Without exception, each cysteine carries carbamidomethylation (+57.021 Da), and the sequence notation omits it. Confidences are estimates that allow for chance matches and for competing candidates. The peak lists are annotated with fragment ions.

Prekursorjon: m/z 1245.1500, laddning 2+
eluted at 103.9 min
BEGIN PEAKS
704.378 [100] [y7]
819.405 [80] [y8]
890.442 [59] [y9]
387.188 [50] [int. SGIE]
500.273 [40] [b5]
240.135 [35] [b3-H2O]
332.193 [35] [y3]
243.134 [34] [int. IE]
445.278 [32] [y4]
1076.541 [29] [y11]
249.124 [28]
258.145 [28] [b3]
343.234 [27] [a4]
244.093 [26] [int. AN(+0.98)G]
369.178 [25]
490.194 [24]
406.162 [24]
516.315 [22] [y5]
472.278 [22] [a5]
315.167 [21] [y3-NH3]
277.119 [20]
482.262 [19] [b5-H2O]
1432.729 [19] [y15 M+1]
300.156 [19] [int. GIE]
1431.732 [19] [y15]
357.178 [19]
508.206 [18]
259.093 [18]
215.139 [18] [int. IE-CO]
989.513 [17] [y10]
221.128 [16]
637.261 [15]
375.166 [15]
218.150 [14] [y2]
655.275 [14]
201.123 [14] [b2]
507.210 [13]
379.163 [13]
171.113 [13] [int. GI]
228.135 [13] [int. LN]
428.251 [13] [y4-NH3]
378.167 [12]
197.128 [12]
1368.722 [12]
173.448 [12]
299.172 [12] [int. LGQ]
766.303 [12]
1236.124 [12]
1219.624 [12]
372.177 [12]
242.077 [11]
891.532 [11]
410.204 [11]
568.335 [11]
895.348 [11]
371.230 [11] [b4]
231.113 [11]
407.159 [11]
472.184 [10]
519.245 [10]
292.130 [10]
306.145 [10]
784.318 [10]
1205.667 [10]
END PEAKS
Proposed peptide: LSGIEISTGSLGQGLSVAN(+0.98)GMALNAK (confidence 99%)
Elemental formula: C105H181N29O38S
Mass error: +0.5 ppm
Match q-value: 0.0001
Source protein: Transketolase, thiamine diphosphate binding domain protein (tkt, D5RFZ0)
Location: 108-133
Organism: Fusobacterium nucleatum
Neutral mass: 2488.285 Da
Stretches of unproven order: L1-S2, I6-L11, G12-L15, G20-M21, A25-K26

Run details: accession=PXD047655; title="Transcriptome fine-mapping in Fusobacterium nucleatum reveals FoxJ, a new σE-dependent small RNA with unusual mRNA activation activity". Species sampled: Fusobacterium nucleatum subsp. nucleatum ATCC 23726. enzyme=trypsin. Acquisition details: instrument Orbitrap Fusion, fragmentation HCD.